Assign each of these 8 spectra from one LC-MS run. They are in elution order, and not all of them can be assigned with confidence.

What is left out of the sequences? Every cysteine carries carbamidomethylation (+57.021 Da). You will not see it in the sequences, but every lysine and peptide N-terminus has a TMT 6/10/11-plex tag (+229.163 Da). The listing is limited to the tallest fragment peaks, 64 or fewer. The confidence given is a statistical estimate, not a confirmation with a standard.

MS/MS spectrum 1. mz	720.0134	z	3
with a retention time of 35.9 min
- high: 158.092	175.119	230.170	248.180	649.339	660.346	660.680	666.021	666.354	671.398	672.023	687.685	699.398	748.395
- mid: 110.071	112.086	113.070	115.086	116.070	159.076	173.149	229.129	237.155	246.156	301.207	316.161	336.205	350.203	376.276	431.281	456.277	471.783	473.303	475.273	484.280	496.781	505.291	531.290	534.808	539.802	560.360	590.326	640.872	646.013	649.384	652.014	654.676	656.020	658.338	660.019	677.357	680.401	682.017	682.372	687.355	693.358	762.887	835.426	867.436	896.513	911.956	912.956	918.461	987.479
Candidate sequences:
* SRPEPGRS[Phospho]M[Oxidation]SASSGLSAR	95%
Peak assignments:
  175.119 y1
  230.170 tag ion
  748.395 y8
  158.092 y1-NH3
  699.398 b4
  473.303 b2
  835.426 y9
  918.461 y10-CH4SO
  505.291 b7^2
  456.277 b2-NH3
  112.086 imm. R-NH3
  677.357 y7
  682.372 b4-NH3
  539.802 b8-H3PO4^2
  316.161 y3-NH3
  229.129 y2-NH3
  687.355 prec-H3PO4^3
  590.326 y6
  496.781 b7-NH3^2
  237.155 b2^2
  350.203 b4^2
  246.156 y2

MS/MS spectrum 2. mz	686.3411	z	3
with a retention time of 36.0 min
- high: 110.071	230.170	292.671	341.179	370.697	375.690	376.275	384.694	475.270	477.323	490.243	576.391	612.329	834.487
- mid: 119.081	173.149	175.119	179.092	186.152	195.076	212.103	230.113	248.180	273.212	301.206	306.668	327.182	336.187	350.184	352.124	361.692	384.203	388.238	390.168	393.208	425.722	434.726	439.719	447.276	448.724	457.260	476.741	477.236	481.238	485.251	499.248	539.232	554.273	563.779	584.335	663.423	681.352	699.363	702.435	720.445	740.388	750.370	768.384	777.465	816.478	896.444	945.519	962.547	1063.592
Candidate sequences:
* ASSHSS[Phospho]QTQGGGSVTK	80%
* ASSHS[Phospho]SQTQGGGSVTK	20%
Positional isomers that this scan does not fully resolve.
Peak assignments (top candidate):
  477.323 y2
  230.170 tag ion
  110.071 imm. H
  376.275 y1
  475.270 b3
  834.487 y7
  384.694 b6-H3PO4^2
  341.179 b5-H2O^2
  612.329 b4
  576.391 y3
  448.724 b7-H3PO4^2
  584.335 a4
  777.465 y6
  388.238 b2
  350.184 b5^2
  681.352 b5-H2O
  663.423 y4
  499.248 b8-H3PO4^2
  306.668 b4^2
  768.384 b6-H3PO4
  447.276 a3
  720.445 y5
  457.260 b3-H2O
  945.519 y8-NH3
  301.206 b1
  1063.592 y9
  816.478 y7-H2O
  539.232 b8-H2O^2
  962.547 y8
  896.444 b7-H3PO4
  273.212 a1
  699.363 b5
  230.113 int QT
  702.435 y5-H2O
  212.103 int QT-H2O

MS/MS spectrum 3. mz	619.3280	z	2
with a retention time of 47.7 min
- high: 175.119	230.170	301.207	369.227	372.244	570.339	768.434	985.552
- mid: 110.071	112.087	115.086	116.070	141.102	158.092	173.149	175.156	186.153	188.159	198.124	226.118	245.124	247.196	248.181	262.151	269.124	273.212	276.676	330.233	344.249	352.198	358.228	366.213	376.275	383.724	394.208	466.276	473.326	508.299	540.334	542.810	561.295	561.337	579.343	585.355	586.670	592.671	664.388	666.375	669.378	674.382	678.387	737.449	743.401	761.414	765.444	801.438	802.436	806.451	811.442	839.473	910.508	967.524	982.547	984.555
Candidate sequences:
* AAPAGS[Phospho]VISR	98%
Peak assignments:
  230.170 tag ion
  175.119 y1
  570.339 prec-H3PO4^2
  301.207 b1
  372.244 b2
  768.434 y8-H3PO4
  273.212 a1
  158.092 y1-NH3
  344.249 a2
  579.343 b5-H2O
  839.473 y9-H3PO4
  112.087 imm. R-NH3
  765.444 b7-H3PO4
  540.334 b4
  666.375 b6-H3PO4
  245.124 y2-NH3
  226.118 int PAG
  262.151 y2

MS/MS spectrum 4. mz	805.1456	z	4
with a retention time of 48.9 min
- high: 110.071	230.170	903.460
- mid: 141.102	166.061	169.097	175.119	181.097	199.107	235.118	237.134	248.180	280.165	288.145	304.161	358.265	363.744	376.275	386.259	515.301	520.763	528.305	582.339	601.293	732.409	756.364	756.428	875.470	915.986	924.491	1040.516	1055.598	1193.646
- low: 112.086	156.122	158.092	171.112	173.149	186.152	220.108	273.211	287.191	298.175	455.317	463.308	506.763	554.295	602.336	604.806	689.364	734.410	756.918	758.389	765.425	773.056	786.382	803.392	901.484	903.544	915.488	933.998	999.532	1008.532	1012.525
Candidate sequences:
* GVESSDVHPAPTVQQM[Oxidation]SS[Phospho]PKPAEER	85%
* GVESSDVHPAPTVQQM[Oxidation]S[Phospho]SPKPAEER	10%
* GVESSDVHPAPT[Phospho]VQQM[Oxidation]SSPKPAEER	5%
Positional isomers that this scan does not fully resolve.
Peak assignments (top candidate):
  110.071 imm. H
  903.460 b7
  230.170 tag ion
  528.305 y7^2
  601.293 y5
  175.119 y1
  304.161 y2
  386.259 b2
  515.301 b3
  1055.598 y7
  181.097 int PT-H2O
  141.102 int PA-CO
  520.763 b8^2
  1040.516 b8
  875.470 a7
  169.097 int PA
  199.107 int PT
  235.118 int HP
  280.165 int PTV-H2O
  237.134 int VH
  358.265 a2
  287.191 b1
  689.364 b5
  1012.525 a8
  171.112 int PT-CO
  602.336 b4
  112.086 imm. R-NH3
  554.295 int PTVQQ
  455.317 int PK
  604.806 b10^2
  786.382 b6-H2O
  298.175 int PTV
  158.092 y1-NH3

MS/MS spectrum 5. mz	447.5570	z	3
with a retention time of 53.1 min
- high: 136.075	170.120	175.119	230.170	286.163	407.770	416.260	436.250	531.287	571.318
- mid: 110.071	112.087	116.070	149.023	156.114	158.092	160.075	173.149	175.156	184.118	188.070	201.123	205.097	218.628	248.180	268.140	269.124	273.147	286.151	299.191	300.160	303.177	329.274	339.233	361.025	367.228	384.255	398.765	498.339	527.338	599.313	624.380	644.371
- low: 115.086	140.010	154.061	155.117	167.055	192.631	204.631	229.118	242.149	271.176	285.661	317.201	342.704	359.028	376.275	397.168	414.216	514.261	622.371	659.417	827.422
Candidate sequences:
* HS[Phospho]YIDLQR	99%
Peak assignments:
  175.119 y1
  230.170 tag ion
  531.287 y4
  136.075 imm. Y
  416.260 y3
  436.250 b2-H3PO4
  599.313 b3-H3PO4
  184.118 b1^2
  367.228 b1
  303.177 y2
  644.371 y5
  158.092 y1-NH3
  339.233 a1
  300.160 b3-H3PO4^2
  218.628 b2-H3PO4^2
  286.151 y2-NH3
  112.087 imm. R-NH3
  110.071 imm. H
  514.261 y4-NH3
  414.216 b5-H3PO4^2
  827.422 b5-H3PO4

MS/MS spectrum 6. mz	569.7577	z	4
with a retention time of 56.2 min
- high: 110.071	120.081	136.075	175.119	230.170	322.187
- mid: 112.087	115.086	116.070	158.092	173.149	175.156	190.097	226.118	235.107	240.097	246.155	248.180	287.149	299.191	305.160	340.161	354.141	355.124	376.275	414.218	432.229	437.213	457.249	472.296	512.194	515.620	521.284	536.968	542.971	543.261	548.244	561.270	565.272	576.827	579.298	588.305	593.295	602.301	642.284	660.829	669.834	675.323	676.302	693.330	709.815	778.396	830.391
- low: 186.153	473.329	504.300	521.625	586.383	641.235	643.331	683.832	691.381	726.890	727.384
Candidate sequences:
* S[Phospho]DEFRPQNYHQQDFR	85%
* SDEFRPQNY[Phospho]HQQDFR	15%
Positional isomers that this scan does not fully resolve.
Peak assignments (top candidate):
  110.071 imm. H
  322.187 y2
  120.081 imm. F
  175.119 y1
  136.075 imm. Y
  230.170 tag ion
  693.330 y5
  158.092 y1-NH3
  414.218 b2-H3PO4
  112.087 imm. R-NH3
  305.160 y2-NH3
  593.295 b8-H3PO4^2
  565.272 y4
  676.302 y5-NH3
  226.118 int PQ
  675.323 y5-H2O
  543.261 b3-H3PO4
  642.284 b8^2
  512.194 b2
  340.161 int PQN
  830.391 y6
  548.244 y4-NH3
  437.213 y3
  641.235 b3

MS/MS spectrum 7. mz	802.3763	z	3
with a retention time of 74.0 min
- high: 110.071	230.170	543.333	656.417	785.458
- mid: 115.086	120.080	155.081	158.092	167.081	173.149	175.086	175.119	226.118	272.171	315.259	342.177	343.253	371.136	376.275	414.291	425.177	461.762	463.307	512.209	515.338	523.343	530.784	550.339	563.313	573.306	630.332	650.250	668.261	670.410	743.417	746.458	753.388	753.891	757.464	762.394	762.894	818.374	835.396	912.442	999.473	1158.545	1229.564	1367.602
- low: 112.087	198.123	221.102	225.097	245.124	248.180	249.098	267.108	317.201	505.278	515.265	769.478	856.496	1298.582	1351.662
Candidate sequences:
* LAEIEHSS[Phospho]TESSFDSTLSR	90%
* LAEIEHSST[Phospho]ESSFDSTLSR	5%
Positional isomers that this scan does not fully resolve.
Peak assignments (top candidate):
  110.071 imm. H
  543.333 b3
  785.458 b5
  230.170 tag ion
  656.417 b4
  563.313 y5
  175.119 y1
  120.080 imm. F
  343.253 b1
  414.291 b2
  461.762 b6^2
  999.473 y9
  515.338 a3
  757.464 a5
  912.442 y8
  158.092 y1-NH3
  315.259 a1
  1229.564 y11
  1158.545 b8-H2O
  112.087 imm. R-NH3
  1298.582 y12-H3PO4
  505.278 b7^2
  225.097 int HS
  245.124 y2-NH3
  249.098 int EH-H2O
  267.108 int EH

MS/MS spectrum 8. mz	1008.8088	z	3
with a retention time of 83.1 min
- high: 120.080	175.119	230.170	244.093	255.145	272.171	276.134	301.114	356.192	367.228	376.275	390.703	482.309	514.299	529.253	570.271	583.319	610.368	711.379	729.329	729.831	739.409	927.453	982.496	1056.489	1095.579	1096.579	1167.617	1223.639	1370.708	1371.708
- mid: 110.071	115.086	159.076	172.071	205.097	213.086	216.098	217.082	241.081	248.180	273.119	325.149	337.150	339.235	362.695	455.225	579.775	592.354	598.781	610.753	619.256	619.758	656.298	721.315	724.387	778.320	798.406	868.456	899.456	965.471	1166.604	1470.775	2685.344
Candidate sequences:
* HFS[Phospho]QSEETGNEVFGALNEEQPLPR	80%
* HFSQS[Phospho]EETGNEVFGALNEEQPLPR	5%
Positional isomers that this scan does not fully resolve.
Peak assignments (top candidate):
  230.170 tag ion
  482.309 y4
  367.228 b1
  1223.639 y11
  255.145 y2-NH3
  272.171 y2
  1371.708 y12 13C
  1370.708 y12
  982.496 y8
  175.119 y1
  610.368 y5
  711.379 b4-H3PO4
  120.080 imm. F
  583.319 b3-H3PO4
  729.831 b11-H3PO4^2 13C
  244.093 int NE
  1096.579 y9 13C
  739.409 y6
  1095.579 y9
  1056.489 b7-H3PO4
  301.114 int GNE
  514.299 b2
  927.453 b6-H3PO4
  356.192 b4-H3PO4^2
  729.329 b11-H3PO4^2
  276.134 int FGA
  205.097 int FG
  217.082 int SE
  110.071 imm. H
  172.071 int GN
  965.471 y8-NH3
  273.119 int TGN
  1166.604 y10
  778.320 b11^2
  216.098 int QS
  159.076 int TG
  798.406 b5-H3PO4
  868.456 y7
  339.235 a1
  619.256 b8-H2O^2
  619.758 b8-NH3^2

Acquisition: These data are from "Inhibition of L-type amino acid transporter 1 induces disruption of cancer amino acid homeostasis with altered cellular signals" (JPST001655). The sample material stems from Homo sapiens. Recorded for this sample: material: biliary tract cancer cells; strain: KKU-100; time: 15 min; extract: Fe(III)-IMAC phosphopeptide enrichment. Proteins were proteolysed with trypsin. Spectra from Q Exactive.